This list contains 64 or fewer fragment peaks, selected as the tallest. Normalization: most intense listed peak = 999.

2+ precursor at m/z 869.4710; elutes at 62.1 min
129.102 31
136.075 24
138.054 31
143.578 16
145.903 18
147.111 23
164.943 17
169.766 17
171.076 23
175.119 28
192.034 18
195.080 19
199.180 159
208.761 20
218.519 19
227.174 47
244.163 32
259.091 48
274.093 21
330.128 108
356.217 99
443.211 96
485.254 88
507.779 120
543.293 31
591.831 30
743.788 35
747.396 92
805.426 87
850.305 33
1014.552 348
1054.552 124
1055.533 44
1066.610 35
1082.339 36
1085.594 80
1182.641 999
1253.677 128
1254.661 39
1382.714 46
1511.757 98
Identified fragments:
147.111  y1
747.396  y6
1014.552  y9
507.779  y9^2+
1085.594  y10
543.293  y10^2+
1182.641  y11
591.831  y11^2+
1253.677  y12
1382.714  y13
1511.757  y14
227.174  b2
356.217  b3
485.254  b4
129.102  y1-H2O
199.180  a2
259.091  int EE
330.128  int EEA
443.211  int IEEA
Peptide call: IIEEAPAPGLSEEVRK (firm, 99%)
Modified residues: none; Theoretical neutral mass: 1736.9309 Da; Error: -2.0 ppm; Intensity explained: 78%; Bond coverage: 8 of 15; Measured neutral mass: 1736.927 Da; Residues whose order the peaks leave open: P8-L10, S11-R15

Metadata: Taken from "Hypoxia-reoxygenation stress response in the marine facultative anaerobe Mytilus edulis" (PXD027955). The sample material stems from Mytilus edulis. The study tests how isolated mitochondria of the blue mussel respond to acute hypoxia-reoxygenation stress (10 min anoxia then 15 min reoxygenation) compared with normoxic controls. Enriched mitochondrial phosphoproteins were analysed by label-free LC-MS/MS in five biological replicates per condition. Experimental condition: material: digestive gland mitochondria; extract: phosphoprotein enrichment; treatment: hypoxia-reoxygenation (10 min anoxia, 15 min reoxygenation). Enzyme: trypsin. MS instrument: Q Exactive.